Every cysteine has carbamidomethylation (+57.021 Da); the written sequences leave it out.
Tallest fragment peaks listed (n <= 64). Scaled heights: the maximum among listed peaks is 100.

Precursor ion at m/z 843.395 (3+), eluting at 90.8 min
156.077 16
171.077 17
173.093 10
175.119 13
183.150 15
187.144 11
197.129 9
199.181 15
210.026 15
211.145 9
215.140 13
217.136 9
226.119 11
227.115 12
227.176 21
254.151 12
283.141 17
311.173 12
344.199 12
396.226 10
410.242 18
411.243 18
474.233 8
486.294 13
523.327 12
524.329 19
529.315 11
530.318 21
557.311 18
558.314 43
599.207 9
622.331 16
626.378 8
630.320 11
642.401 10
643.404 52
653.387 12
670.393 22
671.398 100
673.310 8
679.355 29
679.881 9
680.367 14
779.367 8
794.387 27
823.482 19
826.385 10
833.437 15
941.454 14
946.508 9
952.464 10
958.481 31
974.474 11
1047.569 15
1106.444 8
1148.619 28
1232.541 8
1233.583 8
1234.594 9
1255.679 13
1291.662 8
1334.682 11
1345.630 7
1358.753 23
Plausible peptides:
  LTFFQGDHNDGLGNAFDGPGGALAH: 90%
Mods: none
Theoretical neutral mass: 2527.1516 Da
Matched intensity: 19%
Bonds covered: 10 of 24
Protein: Matrix metalloproteinase-28 (MMP28, Q9H239)
Protein positions: 183-207
Taxon: Homo sapiens
Precursor neutral mass: 2527.163 Da
Peptide ends: one end was not made by the enzyme
Peak identities:
mz,ion
156.08,y1
187.14,a2
197.13,b2-18
215.14,b2
227.12,y2
344.20,b3-18
411.24,y4
622.33,y7
673.31,b12^2+
679.36,y8
794.39,y9
941.45,y10
1232.54,b11
1345.63,b12

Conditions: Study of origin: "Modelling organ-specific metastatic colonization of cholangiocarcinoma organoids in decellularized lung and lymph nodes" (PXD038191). The biological source of the sample is Homo sapiens. The sample: material: decellularized lung tissue. The peptides come from proteins digested with trypsin. For these measurements the instrument was Orbitrap Fusion Lumos and fragmentation was done by HCD.